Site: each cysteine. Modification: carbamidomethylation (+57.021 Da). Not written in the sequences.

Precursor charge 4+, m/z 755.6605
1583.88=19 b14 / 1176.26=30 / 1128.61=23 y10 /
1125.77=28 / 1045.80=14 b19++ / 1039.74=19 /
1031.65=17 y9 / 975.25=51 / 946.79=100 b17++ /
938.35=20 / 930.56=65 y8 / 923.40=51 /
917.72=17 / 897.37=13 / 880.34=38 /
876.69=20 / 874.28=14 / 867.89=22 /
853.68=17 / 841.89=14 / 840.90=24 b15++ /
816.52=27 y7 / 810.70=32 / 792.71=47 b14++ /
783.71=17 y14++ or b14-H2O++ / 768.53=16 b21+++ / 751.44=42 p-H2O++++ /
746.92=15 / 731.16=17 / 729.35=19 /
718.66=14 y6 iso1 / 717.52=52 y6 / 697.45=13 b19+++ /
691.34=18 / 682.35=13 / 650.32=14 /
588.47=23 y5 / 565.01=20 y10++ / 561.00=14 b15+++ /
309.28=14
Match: NVVKGEKVKPVFEEPPNPTNVEATLQR, 90%
Precursor error: -0.3 ppm
Bond coverage: 8 of 26
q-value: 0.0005
From protein: Tropomodulin-2 (LOC110077226, A0A6J0TB30)
Protein positions: 164-190

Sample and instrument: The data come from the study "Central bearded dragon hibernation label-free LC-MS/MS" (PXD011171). Species sampled: Pogona vitticeps. Peptides were produced with trypsin as the protease. The instrument used was Orbitrap Fusion Lumos. Fragment tolerance: 0.5 m/z.